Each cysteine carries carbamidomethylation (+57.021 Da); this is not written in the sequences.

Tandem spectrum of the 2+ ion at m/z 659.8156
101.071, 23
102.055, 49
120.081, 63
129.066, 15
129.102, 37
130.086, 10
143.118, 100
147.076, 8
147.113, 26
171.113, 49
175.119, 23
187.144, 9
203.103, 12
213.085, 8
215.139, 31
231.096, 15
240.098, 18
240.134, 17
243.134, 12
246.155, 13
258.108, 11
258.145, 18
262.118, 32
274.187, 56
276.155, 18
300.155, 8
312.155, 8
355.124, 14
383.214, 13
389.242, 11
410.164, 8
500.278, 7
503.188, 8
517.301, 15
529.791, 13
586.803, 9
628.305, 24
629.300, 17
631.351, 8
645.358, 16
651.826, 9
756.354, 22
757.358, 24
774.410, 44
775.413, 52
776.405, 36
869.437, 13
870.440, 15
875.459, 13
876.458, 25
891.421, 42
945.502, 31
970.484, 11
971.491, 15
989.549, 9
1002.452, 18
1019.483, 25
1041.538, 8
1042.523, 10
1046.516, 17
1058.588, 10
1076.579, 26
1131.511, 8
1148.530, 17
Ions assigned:
101.071: Imm-Q
102.055: Imm-E
129.102: y1-H2O
130.086: y1-NH3
143.118: a2
147.113: y1
171.113: b2
258.145: y2-H2O
276.155: y2
300.155: b3
389.242: y3
500.278: y4-NH3
517.301: y4
645.358: y5
776.405: y6
891.421: y7
1002.452: y8-NH3
1019.483: y8
1131.511: y9-NH3
1148.530: y9
Best candidate: GLEQDMQQIEK
Chance of being right: 99%
PTMs: none
Formula: C54H91N15O21S
Calculated monoisotopic mass: 1317.6235 Da
Error: -5.2 ppm
Intensity explained: 40%
Cleavages seen: 9 of 10
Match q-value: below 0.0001
Measured neutral mass: 1317.617 Da
Residues the ladder does not order: G1-L2
Probable second peptide in the scan: EKLNETFNQETEEATLQNMHAR (4+, m/z 659.06): y1 175.119, y2 246.155, y3 383.214, y6 756.354, y7 869.437, y8 970.484

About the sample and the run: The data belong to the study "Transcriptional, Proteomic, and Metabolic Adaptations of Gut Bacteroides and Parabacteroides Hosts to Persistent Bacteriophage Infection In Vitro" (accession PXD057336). Digestion: trypsin. MS/MS on Orbitrap Exploris 480, fragmentation by HCD.